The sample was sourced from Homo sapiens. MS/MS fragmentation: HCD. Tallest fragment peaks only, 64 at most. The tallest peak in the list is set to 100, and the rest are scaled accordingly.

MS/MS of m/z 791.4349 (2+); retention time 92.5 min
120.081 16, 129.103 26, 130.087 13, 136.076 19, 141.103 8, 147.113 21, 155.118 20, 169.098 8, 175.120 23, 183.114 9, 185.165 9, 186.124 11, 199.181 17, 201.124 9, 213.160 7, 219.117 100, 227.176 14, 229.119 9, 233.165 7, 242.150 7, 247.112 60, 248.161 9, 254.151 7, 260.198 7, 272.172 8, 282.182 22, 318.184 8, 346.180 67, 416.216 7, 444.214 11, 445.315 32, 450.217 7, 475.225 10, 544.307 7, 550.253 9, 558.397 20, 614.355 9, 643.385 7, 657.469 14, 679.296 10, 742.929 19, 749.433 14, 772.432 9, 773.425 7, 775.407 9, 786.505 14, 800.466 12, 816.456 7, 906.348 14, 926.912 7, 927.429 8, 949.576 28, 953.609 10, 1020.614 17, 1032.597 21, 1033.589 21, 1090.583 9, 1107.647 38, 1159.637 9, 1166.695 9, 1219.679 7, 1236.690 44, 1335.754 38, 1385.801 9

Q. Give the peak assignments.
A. 136.076 = Imm-Y; 183.114 = b2-CH4SO; 185.165 = internal VI-CO; 186.124 = y2-H2O; 201.124 = internal VE-CO; 213.160 = internal VI; 219.117 = a2; 229.119 = internal VE; 247.112 = b2; 282.182 = b3-CH4SO; 318.184 = a3; 346.180 = b3; 445.315 = y4; 475.225 = b4; 558.397 = y5; 657.469 = y6; 786.505 = y7; 949.576 = y8; 1020.614 = y9; 1107.647 = y10; 1236.690 = y11; 1335.754 = y12

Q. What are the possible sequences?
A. M(ox)VVESAYEVIKLKG, probability 90%

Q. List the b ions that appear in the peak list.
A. b2, b3 and b4.

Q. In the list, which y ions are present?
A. y4, y5, y6, y7, y8, y9, y10, y11 and y12.